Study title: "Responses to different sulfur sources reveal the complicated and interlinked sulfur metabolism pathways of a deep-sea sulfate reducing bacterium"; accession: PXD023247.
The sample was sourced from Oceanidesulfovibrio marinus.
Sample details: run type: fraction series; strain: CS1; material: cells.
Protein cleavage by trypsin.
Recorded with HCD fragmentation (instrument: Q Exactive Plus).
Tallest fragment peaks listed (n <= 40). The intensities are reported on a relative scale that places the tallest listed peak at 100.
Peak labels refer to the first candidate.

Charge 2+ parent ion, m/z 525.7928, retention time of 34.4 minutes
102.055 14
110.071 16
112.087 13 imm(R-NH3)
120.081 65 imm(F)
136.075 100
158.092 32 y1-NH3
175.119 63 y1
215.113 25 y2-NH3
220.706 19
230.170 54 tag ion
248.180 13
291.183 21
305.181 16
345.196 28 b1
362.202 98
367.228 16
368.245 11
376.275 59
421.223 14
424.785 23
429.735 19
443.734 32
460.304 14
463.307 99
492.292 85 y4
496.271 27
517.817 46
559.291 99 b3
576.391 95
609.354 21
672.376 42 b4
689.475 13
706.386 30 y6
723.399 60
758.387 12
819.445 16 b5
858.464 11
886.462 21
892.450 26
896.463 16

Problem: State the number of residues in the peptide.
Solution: It has 7 residues.

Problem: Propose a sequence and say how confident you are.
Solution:
#1 [+229.1629]-DVDIFGR	99%

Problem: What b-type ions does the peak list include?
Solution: b1, b3, b4 and b5.

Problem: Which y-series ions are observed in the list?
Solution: y1, y4 and y6.